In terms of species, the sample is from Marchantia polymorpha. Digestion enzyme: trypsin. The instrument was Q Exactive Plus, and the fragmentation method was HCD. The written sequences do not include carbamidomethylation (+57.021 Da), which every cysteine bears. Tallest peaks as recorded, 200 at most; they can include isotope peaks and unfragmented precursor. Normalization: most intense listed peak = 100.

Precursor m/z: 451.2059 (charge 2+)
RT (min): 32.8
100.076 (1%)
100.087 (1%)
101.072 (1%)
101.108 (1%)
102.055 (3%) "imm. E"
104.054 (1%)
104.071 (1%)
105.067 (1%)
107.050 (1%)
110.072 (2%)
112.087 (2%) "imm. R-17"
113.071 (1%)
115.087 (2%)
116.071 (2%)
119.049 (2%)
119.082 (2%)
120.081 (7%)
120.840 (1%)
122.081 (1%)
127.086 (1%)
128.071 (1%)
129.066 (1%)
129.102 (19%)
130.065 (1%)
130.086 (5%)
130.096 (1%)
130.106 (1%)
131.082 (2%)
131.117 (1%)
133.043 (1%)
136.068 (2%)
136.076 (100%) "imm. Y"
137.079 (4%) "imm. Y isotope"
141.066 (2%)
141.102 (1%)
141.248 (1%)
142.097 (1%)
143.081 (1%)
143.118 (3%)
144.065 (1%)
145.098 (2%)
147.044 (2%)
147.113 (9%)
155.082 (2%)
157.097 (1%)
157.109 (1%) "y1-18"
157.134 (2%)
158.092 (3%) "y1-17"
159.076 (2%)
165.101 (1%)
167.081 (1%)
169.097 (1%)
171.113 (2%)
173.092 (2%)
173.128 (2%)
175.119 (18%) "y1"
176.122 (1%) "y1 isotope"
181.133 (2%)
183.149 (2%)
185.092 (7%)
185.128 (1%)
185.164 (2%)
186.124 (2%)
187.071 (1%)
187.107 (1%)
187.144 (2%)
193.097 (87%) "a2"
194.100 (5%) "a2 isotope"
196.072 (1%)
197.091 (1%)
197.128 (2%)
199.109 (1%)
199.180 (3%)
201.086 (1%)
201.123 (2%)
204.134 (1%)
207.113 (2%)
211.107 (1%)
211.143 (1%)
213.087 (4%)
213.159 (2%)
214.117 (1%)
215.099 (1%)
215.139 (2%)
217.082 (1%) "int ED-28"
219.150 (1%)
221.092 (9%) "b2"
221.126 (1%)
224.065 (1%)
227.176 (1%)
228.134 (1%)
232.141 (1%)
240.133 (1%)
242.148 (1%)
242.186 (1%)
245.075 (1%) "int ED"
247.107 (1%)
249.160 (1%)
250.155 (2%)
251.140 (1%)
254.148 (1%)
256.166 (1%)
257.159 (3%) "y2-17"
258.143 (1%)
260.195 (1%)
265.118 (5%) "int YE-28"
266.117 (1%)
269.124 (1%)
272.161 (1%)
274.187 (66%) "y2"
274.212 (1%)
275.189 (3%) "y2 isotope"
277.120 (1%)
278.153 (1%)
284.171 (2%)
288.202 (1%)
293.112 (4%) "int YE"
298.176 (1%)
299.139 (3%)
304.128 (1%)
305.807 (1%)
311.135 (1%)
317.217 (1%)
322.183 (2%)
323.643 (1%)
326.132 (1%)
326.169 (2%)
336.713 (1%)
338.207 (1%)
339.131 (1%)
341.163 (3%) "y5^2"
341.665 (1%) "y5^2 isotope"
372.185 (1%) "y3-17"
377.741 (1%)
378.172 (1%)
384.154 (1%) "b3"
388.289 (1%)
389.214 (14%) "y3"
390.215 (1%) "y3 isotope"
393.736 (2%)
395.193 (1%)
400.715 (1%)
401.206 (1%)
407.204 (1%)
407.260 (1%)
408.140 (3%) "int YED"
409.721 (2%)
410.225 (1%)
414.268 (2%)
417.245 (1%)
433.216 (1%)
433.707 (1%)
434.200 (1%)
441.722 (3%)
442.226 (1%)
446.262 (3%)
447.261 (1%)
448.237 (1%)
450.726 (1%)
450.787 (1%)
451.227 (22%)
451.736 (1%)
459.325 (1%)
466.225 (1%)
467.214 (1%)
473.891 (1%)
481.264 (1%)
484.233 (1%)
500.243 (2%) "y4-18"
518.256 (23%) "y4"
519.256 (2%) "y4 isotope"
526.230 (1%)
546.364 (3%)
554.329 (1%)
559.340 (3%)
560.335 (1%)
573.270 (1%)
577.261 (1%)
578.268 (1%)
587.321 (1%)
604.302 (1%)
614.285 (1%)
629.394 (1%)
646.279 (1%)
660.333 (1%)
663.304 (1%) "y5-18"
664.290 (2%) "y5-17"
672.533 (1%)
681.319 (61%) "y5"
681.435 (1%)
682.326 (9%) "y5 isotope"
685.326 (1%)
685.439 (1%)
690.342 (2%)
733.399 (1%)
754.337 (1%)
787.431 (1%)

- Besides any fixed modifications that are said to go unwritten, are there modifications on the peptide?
  Modifications to report: none.

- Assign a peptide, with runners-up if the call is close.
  {"GYYEDVR": "99%"}